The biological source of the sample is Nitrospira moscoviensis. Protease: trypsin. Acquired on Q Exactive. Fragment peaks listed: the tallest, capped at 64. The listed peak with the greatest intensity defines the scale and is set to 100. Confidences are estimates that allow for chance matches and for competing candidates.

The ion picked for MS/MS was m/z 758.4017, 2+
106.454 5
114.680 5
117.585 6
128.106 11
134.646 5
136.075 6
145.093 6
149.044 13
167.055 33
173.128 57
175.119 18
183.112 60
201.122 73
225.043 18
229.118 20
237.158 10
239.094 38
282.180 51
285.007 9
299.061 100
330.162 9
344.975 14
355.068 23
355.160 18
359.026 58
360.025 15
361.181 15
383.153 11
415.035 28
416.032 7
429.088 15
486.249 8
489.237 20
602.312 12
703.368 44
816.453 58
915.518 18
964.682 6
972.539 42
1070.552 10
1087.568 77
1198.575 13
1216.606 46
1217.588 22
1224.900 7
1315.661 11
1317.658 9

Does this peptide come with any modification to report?
Yes, it bears deamidation on N5.

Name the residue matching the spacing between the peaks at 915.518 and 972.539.
The step is 57.021; glycine (G) has residue mass 57.021 and matches it.

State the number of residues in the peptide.
14 residues.

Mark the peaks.
y1 at 175.119; y3 at 361.181; y4 at 489.237; y6 at 703.368; y7 at 816.453; y8 at 915.518; y9 at 972.539; y10 at 1087.568; y11 at 1216.606; b2 at 201.122; b2-H2O at 183.112; b3-H2O at 282.180; a2 at 173.128; int. VE at 229.118; int. TVE at 330.162

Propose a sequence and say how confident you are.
{"VTVEN[Deamidated]GVLTLQGER": "99%"}

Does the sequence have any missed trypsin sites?
It has none.